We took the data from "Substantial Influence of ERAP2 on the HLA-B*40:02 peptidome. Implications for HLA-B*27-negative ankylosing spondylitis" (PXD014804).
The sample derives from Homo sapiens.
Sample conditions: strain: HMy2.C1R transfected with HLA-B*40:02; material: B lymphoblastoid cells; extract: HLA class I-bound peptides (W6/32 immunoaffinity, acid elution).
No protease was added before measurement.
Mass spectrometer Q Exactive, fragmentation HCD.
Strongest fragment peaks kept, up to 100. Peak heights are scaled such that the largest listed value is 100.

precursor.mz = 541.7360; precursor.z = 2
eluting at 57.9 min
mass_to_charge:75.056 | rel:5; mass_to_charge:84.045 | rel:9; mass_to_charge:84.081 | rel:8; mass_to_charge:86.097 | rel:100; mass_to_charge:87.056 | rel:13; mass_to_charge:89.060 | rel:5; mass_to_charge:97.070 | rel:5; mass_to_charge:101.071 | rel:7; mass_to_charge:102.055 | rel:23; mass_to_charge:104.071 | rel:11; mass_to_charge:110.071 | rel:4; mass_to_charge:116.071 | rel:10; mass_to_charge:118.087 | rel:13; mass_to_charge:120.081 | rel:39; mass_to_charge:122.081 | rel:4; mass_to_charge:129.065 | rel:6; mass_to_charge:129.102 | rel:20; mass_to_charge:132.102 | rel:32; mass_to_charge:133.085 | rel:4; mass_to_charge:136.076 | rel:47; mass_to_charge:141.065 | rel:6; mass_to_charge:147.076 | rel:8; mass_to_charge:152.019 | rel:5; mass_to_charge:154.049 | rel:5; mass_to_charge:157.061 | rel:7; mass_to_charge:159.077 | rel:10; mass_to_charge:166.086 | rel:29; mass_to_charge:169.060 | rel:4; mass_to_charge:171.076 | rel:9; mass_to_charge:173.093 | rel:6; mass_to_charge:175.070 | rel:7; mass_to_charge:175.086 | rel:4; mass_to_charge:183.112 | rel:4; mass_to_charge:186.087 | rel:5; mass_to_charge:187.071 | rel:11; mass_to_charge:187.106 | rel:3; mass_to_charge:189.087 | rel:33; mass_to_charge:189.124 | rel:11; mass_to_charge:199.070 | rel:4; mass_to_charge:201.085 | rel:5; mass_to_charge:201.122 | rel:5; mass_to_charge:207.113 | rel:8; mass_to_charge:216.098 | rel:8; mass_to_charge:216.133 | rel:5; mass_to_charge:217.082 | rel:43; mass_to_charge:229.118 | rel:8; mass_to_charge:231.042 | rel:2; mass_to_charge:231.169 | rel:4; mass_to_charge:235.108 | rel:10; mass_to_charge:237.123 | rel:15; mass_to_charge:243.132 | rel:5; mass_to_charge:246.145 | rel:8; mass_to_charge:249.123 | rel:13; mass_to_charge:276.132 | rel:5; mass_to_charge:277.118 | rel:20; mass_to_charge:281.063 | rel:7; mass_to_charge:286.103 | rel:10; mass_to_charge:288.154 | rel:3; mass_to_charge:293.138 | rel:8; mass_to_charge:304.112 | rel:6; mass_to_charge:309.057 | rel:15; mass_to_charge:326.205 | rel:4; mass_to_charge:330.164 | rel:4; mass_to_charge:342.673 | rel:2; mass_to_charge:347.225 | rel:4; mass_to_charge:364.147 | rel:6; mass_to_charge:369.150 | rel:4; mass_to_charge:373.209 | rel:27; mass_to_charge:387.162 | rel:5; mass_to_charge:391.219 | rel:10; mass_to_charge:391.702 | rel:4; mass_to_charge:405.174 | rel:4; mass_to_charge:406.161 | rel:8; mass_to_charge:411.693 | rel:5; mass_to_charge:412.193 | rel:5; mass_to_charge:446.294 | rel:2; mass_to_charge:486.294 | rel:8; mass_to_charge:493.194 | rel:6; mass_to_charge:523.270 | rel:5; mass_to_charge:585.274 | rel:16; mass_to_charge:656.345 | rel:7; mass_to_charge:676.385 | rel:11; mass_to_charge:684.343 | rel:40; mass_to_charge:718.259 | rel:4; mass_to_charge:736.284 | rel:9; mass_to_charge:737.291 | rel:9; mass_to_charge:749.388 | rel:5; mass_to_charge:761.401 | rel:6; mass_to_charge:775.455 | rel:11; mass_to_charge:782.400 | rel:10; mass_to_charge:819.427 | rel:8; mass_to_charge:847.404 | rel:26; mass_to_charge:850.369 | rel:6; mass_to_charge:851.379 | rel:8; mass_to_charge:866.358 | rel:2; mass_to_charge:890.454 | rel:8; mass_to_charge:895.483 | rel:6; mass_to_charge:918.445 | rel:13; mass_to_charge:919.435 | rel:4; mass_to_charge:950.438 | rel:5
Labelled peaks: 86.097 -> imm. L/I, 217.082 -> b(2), 120.081 -> imm. F, 189.087 -> a(2), 132.102 -> y(1), 102.055 -> imm. E, 87.056 -> imm. N, 736.284 -> b(6), 84.045 -> imm. E-H2O, 229.118 -> y(2)-NH3, 406.161 -> int EFE, 246.145 -> y(2), 493.194 -> b(4), 364.147 -> b(3), 199.070 -> b(2)-H2O, 330.164 -> y(3)-NH3
Candidate: SEFEENTNL - 99%
Molecular formula: C45H67N11O20 | Theoretical neutral mass: 1081.4564 Da | Matched intensity: 32% | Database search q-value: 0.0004 | Protein match: Swi5-dependent recombination DNA repair protein 1 homolog (SFR1, Q86XK3) | Organism: Homo sapiens | Precursor neutral mass: 1081.457 Da | Residues the ladder does not order: S1-E2, E5-N6